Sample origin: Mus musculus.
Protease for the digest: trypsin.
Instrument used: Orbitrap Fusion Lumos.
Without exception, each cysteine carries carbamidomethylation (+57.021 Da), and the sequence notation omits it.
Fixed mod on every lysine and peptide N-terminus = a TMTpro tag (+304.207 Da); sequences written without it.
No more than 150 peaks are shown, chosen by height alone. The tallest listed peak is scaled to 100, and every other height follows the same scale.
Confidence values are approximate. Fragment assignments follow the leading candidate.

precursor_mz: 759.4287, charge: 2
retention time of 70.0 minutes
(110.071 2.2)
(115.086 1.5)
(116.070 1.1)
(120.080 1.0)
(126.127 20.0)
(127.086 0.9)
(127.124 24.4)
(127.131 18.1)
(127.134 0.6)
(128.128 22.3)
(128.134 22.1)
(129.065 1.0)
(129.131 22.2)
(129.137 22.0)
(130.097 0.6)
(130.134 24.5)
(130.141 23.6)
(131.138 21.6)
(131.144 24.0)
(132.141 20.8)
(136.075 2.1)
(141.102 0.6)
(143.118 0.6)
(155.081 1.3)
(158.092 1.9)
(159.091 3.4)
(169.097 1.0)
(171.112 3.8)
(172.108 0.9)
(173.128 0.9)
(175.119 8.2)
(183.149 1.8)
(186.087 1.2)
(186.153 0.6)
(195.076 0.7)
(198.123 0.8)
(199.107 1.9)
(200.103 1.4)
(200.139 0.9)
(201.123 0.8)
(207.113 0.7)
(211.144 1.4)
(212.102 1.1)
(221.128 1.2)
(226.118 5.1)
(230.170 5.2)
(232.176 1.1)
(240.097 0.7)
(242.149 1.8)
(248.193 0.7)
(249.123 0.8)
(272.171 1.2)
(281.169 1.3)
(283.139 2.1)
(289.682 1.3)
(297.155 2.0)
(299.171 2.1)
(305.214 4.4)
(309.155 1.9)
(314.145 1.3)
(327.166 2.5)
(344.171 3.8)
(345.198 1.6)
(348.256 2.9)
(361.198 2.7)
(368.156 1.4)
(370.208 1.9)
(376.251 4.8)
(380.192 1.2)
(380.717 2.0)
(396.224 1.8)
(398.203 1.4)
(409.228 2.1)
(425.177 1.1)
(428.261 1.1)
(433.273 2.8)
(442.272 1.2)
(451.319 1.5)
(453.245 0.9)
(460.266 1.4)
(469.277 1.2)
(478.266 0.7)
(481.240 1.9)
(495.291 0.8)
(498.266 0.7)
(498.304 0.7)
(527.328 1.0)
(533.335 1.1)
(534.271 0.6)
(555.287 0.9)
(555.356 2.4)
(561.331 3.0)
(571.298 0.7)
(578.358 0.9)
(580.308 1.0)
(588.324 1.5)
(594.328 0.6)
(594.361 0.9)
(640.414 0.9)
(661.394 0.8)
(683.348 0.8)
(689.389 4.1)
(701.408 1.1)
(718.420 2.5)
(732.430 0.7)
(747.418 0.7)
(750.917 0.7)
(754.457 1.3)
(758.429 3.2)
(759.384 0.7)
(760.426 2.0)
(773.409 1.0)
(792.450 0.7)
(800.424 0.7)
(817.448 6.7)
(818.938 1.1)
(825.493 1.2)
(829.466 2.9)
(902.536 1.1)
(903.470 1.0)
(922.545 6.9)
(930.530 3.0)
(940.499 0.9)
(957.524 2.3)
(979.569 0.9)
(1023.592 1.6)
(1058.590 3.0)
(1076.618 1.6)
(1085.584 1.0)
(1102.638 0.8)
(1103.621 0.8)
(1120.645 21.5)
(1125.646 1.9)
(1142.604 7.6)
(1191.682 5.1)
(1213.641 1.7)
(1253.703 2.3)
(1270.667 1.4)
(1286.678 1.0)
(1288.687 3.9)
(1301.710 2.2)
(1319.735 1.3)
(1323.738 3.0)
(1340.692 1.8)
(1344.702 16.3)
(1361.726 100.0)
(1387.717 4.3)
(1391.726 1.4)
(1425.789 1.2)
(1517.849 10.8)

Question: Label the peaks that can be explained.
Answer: y1 (175.119) | y2 (361.198) | y3 (460.266) | y4 (588.324) | y5 (701.408) | y7 (829.466) | y8 (957.524) | y9 (1085.584) | y10 (1142.604) | b1 (376.251) | b2 (433.273) | b3 (561.331) | b4 (689.389) | b6 (817.448) | b7 (930.530) | b8 (1058.590) | y1-NH3 (158.092) | y2-NH3 (344.171) | y4-NH3 (571.298) | y8-NH3 (940.499) | b6-NH3 (800.424) | a1 (348.256) | a3 (533.335) | a4 (661.394) | a7 (902.536) | precursor-NH3++ (750.917) | precursor (1517.849) | imm. W (159.091) | cleaved tag (305.214) | reporter (126.127) | reporter (127.124) | reporter (127.131) | reporter (127.134) | reporter (128.128) | reporter (128.134) | reporter (129.131) | reporter (129.137) | reporter (130.134) | reporter (130.141) | reporter (131.138) | reporter (131.144) | reporter (132.141)

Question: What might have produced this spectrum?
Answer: AGQQAGLQVWR
Chance of being right: 0.99